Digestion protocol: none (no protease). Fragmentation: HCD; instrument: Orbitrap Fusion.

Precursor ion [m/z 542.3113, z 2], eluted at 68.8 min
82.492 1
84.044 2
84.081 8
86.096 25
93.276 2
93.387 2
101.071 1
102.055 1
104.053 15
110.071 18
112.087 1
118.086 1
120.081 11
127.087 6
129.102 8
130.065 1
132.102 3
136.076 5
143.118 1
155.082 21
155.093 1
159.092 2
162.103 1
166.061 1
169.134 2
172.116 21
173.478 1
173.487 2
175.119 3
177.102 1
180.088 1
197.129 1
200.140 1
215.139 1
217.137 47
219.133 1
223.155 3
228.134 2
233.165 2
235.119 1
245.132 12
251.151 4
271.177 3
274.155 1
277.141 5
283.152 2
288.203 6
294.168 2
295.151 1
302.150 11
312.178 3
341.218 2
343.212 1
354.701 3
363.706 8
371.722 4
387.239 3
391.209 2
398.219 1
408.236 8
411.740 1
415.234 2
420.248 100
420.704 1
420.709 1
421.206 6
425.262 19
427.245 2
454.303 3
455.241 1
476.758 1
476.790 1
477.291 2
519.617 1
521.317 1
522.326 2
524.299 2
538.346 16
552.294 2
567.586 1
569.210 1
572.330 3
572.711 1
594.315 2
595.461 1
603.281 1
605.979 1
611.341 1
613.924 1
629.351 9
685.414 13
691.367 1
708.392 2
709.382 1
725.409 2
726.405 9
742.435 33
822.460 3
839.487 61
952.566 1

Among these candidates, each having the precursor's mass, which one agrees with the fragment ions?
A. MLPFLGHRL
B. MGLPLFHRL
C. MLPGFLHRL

C

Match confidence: 99%
Explained peaks: L/I immonium = 86.096 | M immonium = 104.053 | H immonium = 110.071 | R-NH3 immonium = 112.087 | F immonium = 120.081 | internal-PG-CO = 127.087 | y1 = 132.102 | internal-PG = 155.082 | a2 = 217.137 | internal-LH-CO = 223.155 | b2 = 245.132 | internal-LH = 251.151 | y2-NH3 = 271.177 | y2 = 288.203 | internal-HR = 294.168 | internal-PGF = 302.150 | y5++ = 343.212 | y6++ = 371.722 | internal-FLH = 398.219 | y3-NH3 = 408.236 | internal-LPGF = 415.234 | y7++ = 420.248 | y3 = 425.262 | internal-GFLH = 455.241 | b8++ = 476.758 | y8++ = 476.790 | y8++ isotope = 477.291 | y4-NH3 = 521.317 | y4 = 538.346 | internal-PGFLH = 552.294 | y5 = 685.414 | internal-PGFLHR = 708.392 | y6-NH3 = 725.409 | y6 = 742.435 | y7-NH3 = 822.460 | y7 = 839.487 | y8 = 952.566